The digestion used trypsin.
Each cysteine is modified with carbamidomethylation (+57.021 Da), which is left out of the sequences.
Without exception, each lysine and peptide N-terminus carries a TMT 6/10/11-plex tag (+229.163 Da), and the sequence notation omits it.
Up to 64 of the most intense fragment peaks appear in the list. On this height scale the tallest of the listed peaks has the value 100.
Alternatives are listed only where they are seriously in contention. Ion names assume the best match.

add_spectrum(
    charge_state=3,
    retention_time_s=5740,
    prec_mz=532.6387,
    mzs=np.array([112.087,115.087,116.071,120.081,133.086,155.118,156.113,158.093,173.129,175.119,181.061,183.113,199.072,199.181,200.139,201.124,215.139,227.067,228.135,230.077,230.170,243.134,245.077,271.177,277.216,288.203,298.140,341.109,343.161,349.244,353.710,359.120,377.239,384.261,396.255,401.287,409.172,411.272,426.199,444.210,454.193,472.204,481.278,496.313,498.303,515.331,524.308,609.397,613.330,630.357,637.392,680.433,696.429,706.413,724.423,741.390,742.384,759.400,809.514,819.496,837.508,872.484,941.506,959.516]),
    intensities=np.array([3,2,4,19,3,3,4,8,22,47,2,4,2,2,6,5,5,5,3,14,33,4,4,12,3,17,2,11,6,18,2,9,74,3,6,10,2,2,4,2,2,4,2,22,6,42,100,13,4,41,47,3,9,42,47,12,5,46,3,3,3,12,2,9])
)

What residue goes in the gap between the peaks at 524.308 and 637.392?
The gap is 113.084, which matches leucine or isoleucine (L/I), residue mass 113.084.

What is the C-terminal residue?
R, that is, arginine.

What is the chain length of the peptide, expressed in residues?
The peptide is 11 residues long.

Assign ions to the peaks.
524.31 -> b2; 377.24 -> b1; 175.12 -> y1; 637.39 -> b3; 724.42 -> b4; 759.40 -> y6; 515.33 -> y4; 706.41 -> b4-H2O; 630.36 -> y5; 230.17 -> cleaved tag; 496.31 -> a2; 173.13 -> int(LS-CO); 120.08 -> imm. F; 349.24 -> a1; 288.20 -> y2; 230.08 -> int(DN); 609.40 -> a3; 741.39 -> y6-H2O; 271.18 -> y2-NH3; 872.48 -> y7; 341.11 -> int(EDN-H2O); 401.29 -> y3; 696.43 -> a4; 359.12 -> int(EDN); 959.52 -> y8; 158.09 -> y1-NH3; 498.30 -> y4-NH3; 343.16 -> int(DNL); 200.14 -> int(NL-CO); 227.07 -> int(ED-H2O); 215.14 -> int(LE-CO); 201.12 -> int(LS); 613.33 -> y5-NH3; 472.20 -> int(LEDN); 183.11 -> int(LS-H2O); 245.08 -> int(ED); 243.13 -> int(LE); 228.14 -> int(NL); 837.51 -> b5; 384.26 -> y3-NH3; 819.50 -> b5-H2O; 112.09 -> imm. R-NH3; 809.51 -> a5; 941.51 -> y8-H2O

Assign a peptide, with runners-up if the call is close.
  FFLSLEDNLLR (0.99)

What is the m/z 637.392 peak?
m/z 637.392 is labelled b3, which refers to the first 3 residues (FFL), charge 1+.

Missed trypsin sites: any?
Missed cleavages: none.

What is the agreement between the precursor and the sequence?
+1.3 ppm, based on a calculated m/z of 532.6380.